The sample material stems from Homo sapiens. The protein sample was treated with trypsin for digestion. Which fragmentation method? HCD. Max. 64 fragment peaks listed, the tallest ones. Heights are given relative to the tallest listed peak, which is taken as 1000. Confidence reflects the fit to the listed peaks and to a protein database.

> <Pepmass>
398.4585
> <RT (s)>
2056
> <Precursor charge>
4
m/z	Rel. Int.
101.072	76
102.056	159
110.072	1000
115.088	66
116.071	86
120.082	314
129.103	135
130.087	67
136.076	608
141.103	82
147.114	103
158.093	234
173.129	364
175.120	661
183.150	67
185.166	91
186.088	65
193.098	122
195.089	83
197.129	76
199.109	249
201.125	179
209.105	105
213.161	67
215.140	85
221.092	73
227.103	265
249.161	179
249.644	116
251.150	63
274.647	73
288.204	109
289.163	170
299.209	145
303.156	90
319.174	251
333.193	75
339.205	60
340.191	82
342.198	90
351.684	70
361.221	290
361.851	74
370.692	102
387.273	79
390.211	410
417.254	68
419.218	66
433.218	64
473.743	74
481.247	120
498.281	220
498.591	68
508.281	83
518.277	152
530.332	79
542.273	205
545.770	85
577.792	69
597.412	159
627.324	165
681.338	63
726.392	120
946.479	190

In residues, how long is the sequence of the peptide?
14 residues long.

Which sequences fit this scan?
PPEIAHGYVEHSVR
Confidence: 0.98

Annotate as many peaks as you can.
175.120 is y1; 361.221 is y3; 498.281 is y4; 249.644 is y4^2+; 627.324 is y5; 726.392 is y6; 946.479 is y8; 473.743 is y8^2+; 542.273 is y9^2+; 361.851 is y9^3+; 577.792 is y10^2+; 498.591 is y13^3+; 508.281 is b5; 351.684 is b7^2+; 433.218 is b8^2+; 158.093 is y1-NH3; 193.098 is GY-CO internal; 195.089 is HG internal; 199.109 is PE-CO internal; 209.105 is AH internal; 221.092 is GY internal; 227.103 is PE internal; 340.191 is PEI internal; 102.056 is imm(E); 110.072 is imm(H); 136.076 is imm(Y)

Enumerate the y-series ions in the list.
y1, y3, y4, y5, y6, y8, y9, y10 and y13.

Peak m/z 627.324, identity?
You are looking at y5 at m/z 627.324, which corresponds to the last 5 residues (EHSVR), charge 1+.